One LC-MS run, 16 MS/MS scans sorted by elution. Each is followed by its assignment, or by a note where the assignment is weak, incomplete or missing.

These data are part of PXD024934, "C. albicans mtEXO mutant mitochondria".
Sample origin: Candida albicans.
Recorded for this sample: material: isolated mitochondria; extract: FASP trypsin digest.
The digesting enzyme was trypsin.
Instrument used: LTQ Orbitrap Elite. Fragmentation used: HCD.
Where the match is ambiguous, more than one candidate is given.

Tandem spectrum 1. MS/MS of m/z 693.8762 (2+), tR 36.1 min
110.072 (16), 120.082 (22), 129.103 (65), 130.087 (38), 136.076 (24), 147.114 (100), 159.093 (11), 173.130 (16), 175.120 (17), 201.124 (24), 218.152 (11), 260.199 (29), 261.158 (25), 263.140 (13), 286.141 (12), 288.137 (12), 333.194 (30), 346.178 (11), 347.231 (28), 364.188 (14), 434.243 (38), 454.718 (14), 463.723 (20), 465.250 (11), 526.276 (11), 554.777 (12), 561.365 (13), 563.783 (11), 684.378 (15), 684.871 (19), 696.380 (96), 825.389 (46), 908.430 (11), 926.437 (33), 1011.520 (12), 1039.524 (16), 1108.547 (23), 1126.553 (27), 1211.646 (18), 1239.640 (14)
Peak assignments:
- 147.114: y_1
- 260.199: y_2
- 347.231: y_3
- 561.365: y_5
- 526.276: b_5
- 825.389: b_8
- 926.437: b_9
- 463.723: b_9(2+)
- 1039.524: b_10
- 1126.553: b_11
- 563.783: b_11(2+)
- 1239.640: b_12
- 129.103: y_1-18
- 130.087: y_1-17
- 465.250: y_9-18(2+)
- 908.430: b_9-18
- 454.718: b_9-18(2+)
- 1108.547: b_11-18
- 554.777: b_11-18(2+)
- 1211.646: a_12
- 684.378: prec-18(2+)
- 684.871: prec-17(2+)
- 173.130: internal LS-28
- 201.124: internal LS
Candidates, best first:
1) RPQGSPSDTLSIK selected as M+1	0.99

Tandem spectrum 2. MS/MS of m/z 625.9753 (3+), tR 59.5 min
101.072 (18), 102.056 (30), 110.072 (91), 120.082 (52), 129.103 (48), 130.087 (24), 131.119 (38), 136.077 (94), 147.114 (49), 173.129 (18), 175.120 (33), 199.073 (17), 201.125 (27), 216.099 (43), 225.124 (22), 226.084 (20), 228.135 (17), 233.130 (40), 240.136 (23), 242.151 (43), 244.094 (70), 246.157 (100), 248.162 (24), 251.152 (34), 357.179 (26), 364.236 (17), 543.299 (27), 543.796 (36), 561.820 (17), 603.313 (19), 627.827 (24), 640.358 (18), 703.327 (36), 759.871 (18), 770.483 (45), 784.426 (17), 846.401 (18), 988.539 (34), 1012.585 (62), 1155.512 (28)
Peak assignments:
- 175.120: y_1
- 246.157: y_2
- 603.313: y_5
- 846.401: y_7
- 1155.512: y_10
- 703.327: y_12(2+)
- 759.871: y_13(2+)
- 244.094: b_2
- 357.179: b_3
- 226.084: b_2-18
- 216.099: a_2
- 364.236: internal IIH
- 102.056: imm(E)
- 110.072: imm(H)
Candidates, best first:
1) NEIIHLGHDNELEDAR selected as M+1	0.99

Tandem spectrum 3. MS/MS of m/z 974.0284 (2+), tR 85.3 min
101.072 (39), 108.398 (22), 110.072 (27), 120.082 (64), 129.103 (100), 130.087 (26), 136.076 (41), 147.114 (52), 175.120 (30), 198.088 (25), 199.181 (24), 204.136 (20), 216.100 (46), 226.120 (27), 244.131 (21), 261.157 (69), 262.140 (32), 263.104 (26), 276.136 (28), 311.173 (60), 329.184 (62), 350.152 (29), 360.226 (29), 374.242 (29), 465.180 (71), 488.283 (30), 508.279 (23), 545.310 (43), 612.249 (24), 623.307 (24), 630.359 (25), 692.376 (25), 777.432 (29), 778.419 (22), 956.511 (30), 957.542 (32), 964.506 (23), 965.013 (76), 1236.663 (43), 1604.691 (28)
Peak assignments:
- 147.114: y_1
- 261.157: y_2
- 374.242: y_3
- 630.359: y_5
- 777.432: y_6
- 216.100: b_2
- 329.184: b_3
- 129.103: y_1-18
- 130.087: y_1-17
- 244.131: y_2-17
- 198.088: b_2-18
- 311.173: b_3-18
- 101.072: a_1
- 965.013: prec-17(2+)
- 276.136: internal FQ
- 120.082: imm(F)
Candidates, best first:
1) QSIINDKQEIFQQLNK selected as M+1	0.90

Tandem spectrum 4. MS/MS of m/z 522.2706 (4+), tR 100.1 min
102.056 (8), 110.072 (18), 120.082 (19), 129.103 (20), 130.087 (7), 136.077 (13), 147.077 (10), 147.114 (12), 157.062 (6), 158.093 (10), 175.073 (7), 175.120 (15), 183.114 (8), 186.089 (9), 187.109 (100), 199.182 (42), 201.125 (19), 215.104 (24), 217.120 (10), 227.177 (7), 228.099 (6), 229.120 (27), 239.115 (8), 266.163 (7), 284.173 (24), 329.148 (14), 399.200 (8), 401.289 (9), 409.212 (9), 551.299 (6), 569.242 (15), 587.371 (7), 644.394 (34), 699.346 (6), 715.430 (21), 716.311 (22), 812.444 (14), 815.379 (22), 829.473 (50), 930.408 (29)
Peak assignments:
- 147.114: y_1
- 284.173: y_2
- 399.200: y_3
- 227.177: b_2
- 129.103: y_1-18
- 130.087: y_1-17
- 266.163: y_2-18
- 199.182: a_2
- 102.056: imm(E)
- 110.072: imm(H)
Candidates, best first:
1) LISSAEEAKDLASQMLN(+0.98)HK	0.60
2) something unlisted	0.40

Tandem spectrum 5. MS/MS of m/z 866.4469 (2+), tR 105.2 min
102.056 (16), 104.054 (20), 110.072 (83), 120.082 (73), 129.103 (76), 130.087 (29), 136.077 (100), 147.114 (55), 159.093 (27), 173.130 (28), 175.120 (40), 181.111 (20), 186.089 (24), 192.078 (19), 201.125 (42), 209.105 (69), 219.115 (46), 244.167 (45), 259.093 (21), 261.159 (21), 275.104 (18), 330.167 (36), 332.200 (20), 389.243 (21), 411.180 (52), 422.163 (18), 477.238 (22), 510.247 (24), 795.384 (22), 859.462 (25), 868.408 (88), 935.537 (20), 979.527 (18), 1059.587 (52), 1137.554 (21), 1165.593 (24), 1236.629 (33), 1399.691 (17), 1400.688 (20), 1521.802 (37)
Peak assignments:
- 175.120: y_1
- 935.537: y_8
- 1521.802: y_14
- 209.105: b_2
- 181.111: a_2
- 102.056: imm(E)
- 110.072: imm(H)
- 120.082: imm(F)
Candidates, best first:
1) AHGDATEIAIQVFTTR selected as M+2	0.45
2) something unlisted	0.55

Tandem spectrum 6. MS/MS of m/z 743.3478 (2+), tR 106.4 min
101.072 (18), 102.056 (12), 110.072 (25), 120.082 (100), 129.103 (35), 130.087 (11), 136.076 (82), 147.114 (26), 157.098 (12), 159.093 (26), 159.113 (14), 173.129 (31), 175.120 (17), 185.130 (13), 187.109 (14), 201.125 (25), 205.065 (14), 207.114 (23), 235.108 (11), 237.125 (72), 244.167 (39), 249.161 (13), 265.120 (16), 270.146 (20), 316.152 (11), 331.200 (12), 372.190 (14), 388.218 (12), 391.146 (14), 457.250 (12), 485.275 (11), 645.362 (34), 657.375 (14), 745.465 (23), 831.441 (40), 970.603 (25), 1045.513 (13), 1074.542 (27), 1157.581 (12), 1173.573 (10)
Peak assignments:
- 147.114: y_1
- 244.167: y_2
- 331.200: y_3
- 388.218: y_4
- 645.362: y_7
- 831.441: y_8
- 1074.542: y_10
- 265.120: b_2
- 129.103: y_1-18
- 130.087: y_1-17
- 1157.581: y_11-64
- 237.125: a_2
- 173.129: internal SL-28
- 201.125: internal SL
- 205.065: internal M(+15.99)G
- 391.146: internal M(+15.99)GW
- 136.076: imm(Y)
- 159.093: imm(W)
Candidates, best first:
1) TYM(+15.99)GWWGSLGSPK	0.99

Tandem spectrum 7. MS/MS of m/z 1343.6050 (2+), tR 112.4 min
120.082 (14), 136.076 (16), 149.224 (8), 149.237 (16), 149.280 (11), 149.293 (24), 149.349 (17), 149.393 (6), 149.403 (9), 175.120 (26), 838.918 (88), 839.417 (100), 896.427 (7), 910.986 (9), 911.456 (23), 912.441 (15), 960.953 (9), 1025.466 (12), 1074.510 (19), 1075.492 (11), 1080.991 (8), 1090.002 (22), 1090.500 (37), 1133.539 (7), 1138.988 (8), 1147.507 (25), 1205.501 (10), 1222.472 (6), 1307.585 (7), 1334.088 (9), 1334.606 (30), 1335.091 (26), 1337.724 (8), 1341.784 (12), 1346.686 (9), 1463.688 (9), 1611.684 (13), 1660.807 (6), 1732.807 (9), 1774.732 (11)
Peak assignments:
- 175.120: y_1
- 1074.510: y_8
- 1463.688: y_11
- 838.918: y_13(2+)
- 896.427: y_14(2+)
- 960.953: y_15(2+)
- 1025.466: y_16(2+)
- 1090.002: y_17(2+)
- 1147.507: y_18(2+)
- 1222.472: b_10
- 1611.684: b_13
- 1774.732: b_14
- 1080.991: y_17-18(2+)
- 1138.988: y_18-17(2+)
- 1334.088: prec-18(2+)
- 120.082: imm(F)
- 136.076: imm(Y)
- 839.417: y_13(2+) iso1
- 1090.500: y_17(2+) iso1
Candidates, best first:
1) IYDDEEEDGRLFEYPSFYQNR selected as M+1	0.99

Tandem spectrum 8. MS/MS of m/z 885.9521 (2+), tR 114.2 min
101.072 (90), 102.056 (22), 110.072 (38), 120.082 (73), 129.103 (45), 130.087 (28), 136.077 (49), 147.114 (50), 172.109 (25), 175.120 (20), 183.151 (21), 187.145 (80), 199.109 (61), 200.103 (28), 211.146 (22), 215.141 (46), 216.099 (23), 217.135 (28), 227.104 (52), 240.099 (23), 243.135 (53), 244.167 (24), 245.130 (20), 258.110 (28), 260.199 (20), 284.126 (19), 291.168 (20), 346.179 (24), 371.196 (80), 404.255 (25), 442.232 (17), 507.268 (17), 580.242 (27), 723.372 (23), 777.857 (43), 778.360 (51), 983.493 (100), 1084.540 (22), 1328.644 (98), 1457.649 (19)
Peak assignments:
- 147.114: y_1
- 291.168: y_3
- 404.255: y_4
- 723.372: y_7
- 983.493: y_9
- 1084.540: y_10
- 243.135: b_2
- 371.196: b_3
- 442.232: b_4
- 129.103: y_1-18
- 130.087: y_1-17
- 215.141: a_2
- 172.109: internal QA-28
- 199.109: internal TP
- 200.103: internal QA
- 217.135: internal PF-28
- 240.099: internal EQ-18
- 245.130: internal PF
- 258.110: internal EQ
- 346.179: internal PFT
- 580.242: internal PYGFD
- 101.072: imm(Q)
- 102.056: imm(E)
- 120.082: imm(F)
- 136.077: imm(Y)
Candidates, best first:
1) IEQAPFTPYGFDIGSK selected as M+1	0.99

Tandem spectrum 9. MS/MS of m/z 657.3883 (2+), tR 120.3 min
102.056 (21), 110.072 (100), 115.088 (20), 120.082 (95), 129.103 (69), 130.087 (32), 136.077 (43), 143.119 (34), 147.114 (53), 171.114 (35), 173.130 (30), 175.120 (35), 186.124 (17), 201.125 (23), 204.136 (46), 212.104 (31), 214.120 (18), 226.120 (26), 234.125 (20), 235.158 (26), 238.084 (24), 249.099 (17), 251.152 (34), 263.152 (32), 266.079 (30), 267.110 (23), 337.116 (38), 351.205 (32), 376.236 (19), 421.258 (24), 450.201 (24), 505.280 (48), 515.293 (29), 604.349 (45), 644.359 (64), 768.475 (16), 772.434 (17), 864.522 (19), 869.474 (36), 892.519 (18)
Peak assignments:
- 147.114: y_1
- 204.136: y_2
- 351.205: y_3
- 892.519: y_8
- 515.293: y_9(2+)
- 171.114: b_2
- 421.258: b_4
- 129.103: y_1-18
- 130.087: y_1-17
- 186.124: y_2-18
- 143.119: a_2
- 110.072: imm(H)
- 120.082: imm(F)
Candidates, best first:
1) AVIHLLDTVFGK selected as M+1	0.99

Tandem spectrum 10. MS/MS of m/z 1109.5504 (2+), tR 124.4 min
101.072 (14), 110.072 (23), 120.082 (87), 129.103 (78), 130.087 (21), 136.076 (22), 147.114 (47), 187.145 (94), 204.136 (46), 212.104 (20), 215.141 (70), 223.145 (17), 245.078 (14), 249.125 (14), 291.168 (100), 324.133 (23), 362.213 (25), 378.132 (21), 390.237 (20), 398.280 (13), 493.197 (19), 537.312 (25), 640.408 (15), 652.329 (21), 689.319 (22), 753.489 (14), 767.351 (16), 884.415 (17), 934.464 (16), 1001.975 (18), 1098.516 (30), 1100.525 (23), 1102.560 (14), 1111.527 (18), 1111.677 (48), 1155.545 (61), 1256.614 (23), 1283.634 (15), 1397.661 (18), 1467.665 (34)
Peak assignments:
- 147.114: y_1
- 204.136: y_2
- 291.168: y_3
- 390.237: y_4
- 537.312: y_5
- 652.329: y_6
- 767.351: y_7
- 1098.516: y_10
- 1155.545: y_11
- 1283.634: y_12
- 1397.661: y_13
- 1001.975: y_18(2+)
- 215.141: b_2
- 362.213: b_3
- 934.464: b_8
- 129.103: y_1-18
- 130.087: y_1-17
- 689.319: b_6-18
- 1102.560: b_10-17
- 187.145: a_2
- 1100.525: prec-17(2+)
- 245.078: internal DE
- 249.125: internal FT
- 378.132: internal FDD
- 493.197: internal FTDE
- 120.082: imm(F)
Candidates, best first:
1) TIFTDELNKGPSFDDFVSGK selected as M+1	0.99

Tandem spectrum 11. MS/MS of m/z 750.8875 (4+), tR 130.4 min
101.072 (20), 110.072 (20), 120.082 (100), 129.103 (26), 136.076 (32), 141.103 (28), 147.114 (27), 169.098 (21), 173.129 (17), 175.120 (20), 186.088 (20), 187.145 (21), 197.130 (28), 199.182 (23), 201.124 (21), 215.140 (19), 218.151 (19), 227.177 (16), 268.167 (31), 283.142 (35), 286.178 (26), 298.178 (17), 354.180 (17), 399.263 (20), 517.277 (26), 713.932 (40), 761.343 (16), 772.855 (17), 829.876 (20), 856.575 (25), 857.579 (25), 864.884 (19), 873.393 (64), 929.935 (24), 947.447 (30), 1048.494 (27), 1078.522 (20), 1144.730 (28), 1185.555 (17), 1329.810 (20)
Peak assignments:
- 175.120: y_1
- 517.277: y_4
- 761.343: y_6
- 947.447: y_8
- 1048.494: y_9
- 1185.555: y_10
- 772.855: y_14(2+)
- 829.876: y_15(2+)
- 873.393: y_16(2+)
- 929.935: y_17(2+)
- 1078.522: y_20(2+)
- 215.140: b_2
- 286.178: b_3
- 399.263: b_4
- 864.884: y_16-17(2+)
- 197.130: b_2-18
- 268.167: b_3-18
- 187.145: a_2
- 173.129: internal SL-28
- 186.088: internal AN
- 199.182: internal LL-28
- 201.124: internal SL
- 227.177: internal LL
- 298.178: internal PSL
- 101.072: imm(Q)
- 110.072: imm(H)
- 120.082: imm(F)
Candidates, best first:
1) ITALLANFPSLISNSSGQHTSVEDENVR selected as M+1	0.98

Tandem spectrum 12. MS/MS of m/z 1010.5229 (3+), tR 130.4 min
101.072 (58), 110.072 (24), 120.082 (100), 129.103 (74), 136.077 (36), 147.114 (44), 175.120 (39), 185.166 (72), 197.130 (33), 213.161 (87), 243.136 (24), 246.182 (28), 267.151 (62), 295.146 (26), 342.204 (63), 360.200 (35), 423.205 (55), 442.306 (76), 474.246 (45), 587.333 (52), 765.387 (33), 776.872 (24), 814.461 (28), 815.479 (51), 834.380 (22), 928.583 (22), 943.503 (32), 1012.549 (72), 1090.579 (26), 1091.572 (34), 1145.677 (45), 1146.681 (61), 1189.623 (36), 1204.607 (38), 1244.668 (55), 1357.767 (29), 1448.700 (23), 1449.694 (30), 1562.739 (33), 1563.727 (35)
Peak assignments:
- 147.114: y_1
- 246.182: y_2
- 442.306: y_4
- 815.479: y_7
- 928.583: y_8
- 1244.668: y_11
- 1357.767: y_12
- 1189.623: y_21(2+)
- 295.146: b_2
- 423.205: b_3
- 129.103: y_1-18
- 267.151: a_2
- 101.072: imm(Q)
- 110.072: imm(H)
- 120.082: imm(F)
Candidates, best first:
1) FFQLNPHN(+0.98)ENIESVISNDIMNKPVVK selected as M+2	0.40
2) FFQLNPHNEN(+0.98)IESVISNDIMNKPVVK selected as M+2	0.30
3) FFQLNPHNENIESVISNDIMNKPVVK selected as M+3	0.10
4) FFQLN(+0.98)PHNENIESVISNDIMNKPVVK selected as M+2	0.10

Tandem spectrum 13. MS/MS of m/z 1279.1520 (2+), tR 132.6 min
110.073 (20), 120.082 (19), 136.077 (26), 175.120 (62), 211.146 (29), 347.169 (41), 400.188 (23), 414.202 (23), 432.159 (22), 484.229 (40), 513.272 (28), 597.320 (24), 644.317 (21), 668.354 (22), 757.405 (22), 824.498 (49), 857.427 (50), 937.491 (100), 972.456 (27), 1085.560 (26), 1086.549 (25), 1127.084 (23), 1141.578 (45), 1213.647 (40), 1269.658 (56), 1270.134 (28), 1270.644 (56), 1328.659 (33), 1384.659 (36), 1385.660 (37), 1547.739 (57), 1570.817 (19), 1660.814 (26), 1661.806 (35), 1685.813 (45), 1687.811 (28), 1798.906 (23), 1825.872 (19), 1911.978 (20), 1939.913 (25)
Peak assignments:
- 175.120: y_1
- 857.427: y_9
- 972.456: y_10
- 1085.560: y_11
- 1213.647: y_12
- 1328.659: y_13
- 1570.817: y_15
- 1685.813: y_16
- 1798.906: y_17
- 1911.978: y_18
- 1127.084: y_21(2+)
- 400.188: b_4
- 513.272: b_5
- 644.317: b_6
- 757.405: b_7
- 414.202: y_5-17
- 1269.658: prec-17(2+)
- 110.073: imm(H)
Candidates, best first:
1) TSNPLMLIDEIDKLDTTSHGGAAR selected as M+2	0.90

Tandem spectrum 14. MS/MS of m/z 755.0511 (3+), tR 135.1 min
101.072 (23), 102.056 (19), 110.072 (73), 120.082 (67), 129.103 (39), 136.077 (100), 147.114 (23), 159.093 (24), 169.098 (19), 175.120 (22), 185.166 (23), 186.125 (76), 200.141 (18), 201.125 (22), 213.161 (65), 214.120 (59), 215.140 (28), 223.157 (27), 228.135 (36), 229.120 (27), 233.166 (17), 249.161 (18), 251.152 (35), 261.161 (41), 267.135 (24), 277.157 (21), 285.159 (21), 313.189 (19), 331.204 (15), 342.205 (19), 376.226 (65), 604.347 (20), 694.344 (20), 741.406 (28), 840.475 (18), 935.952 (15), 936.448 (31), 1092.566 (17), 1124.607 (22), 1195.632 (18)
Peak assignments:
- 175.120: y_1
- 604.347: y_5
- 741.406: y_6
- 840.475: y_7
- 251.152: b_2
- 223.157: a_2
- 285.159: internal LGN
- 101.072: imm(Q)
- 102.056: imm(E)
- 110.072: imm(H)
- 159.093: imm(W)
Candidates, best first:
1) HLTDEQWDLGNIVHTLTNR selected as M+1	0.90

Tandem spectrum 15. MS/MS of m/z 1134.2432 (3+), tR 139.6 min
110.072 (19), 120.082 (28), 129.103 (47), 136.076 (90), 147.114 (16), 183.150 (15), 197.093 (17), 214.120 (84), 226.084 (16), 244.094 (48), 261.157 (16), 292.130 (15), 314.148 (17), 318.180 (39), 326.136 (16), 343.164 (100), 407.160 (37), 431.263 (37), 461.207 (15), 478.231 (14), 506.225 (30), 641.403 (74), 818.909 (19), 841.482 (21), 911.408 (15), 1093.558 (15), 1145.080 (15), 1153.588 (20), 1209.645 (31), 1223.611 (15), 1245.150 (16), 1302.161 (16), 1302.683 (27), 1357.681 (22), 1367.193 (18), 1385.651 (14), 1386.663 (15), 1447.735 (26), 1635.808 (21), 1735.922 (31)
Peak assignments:
- 147.114: y_1
- 261.157: y_2
- 318.180: y_3
- 431.263: y_4
- 641.403: y_6
- 841.482: y_8
- 1093.558: y_10
- 1385.651: y_12
- 1635.808: y_14
- 1209.645: y_21(2+)
- 1245.150: y_22(2+)
- 1302.161: y_23(2+)
- 1447.735: y_25(2+)
- 214.120: b_2
- 343.164: b_3
- 506.225: b_4
- 129.103: y_1-18
- 1357.681: y_24-17(2+)
- 197.093: b_2-17
- 326.136: b_3-17
- 1145.080: b_19-18(2+)
- 478.231: a_4
- 226.084: internal NE-18
- 244.094: internal NE
- 292.130: internal YQ
- 314.148: internal QNA
- 407.160: internal NEY
- 110.072: imm(H)
- 136.076: imm(Y)
- 1386.663: y_12 iso1
Candidates, best first:
1) VNEYYQNALQSDLLLHLYEHDAEPIIGNK selected as M+1	0.98

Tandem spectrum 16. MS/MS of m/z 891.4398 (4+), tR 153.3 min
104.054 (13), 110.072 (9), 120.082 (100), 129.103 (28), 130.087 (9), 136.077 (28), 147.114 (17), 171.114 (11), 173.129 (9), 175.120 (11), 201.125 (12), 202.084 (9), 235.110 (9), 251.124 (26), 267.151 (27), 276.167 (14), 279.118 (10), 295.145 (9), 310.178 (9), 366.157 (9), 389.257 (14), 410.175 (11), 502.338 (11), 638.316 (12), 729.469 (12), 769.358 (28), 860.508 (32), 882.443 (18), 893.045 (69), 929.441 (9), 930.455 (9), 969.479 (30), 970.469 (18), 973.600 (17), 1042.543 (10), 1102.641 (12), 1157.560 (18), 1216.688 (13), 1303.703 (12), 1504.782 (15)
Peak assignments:
- 147.114: y_1
- 310.178: y_2
- 638.316: y_5
- 769.358: y_6
- 882.443: y_7
- 969.479: y_8
- 295.145: b_2
- 410.175: b_3
- 929.441: b_7
- 1042.543: b_8
- 1157.560: b_9
- 129.103: y_1-18
- 130.087: y_1-17
- 267.151: a_2
- 173.129: internal IS-28
- 201.125: internal IS
- 202.084: internal SN
- 235.110: internal AY
- 104.054: imm(M)
- 110.072: imm(H)
- 120.082: imm(F)
- 136.077: imm(Y)
Candidates, best first:
1) FFDLDKYIDPTSPYPHMLPSNISIMEQAYK selected as M+2	0.70
2) FFDLDKYIDPTSPYPHMLPSN(+0.98)ISIMEQAYK selected as M+1	0.20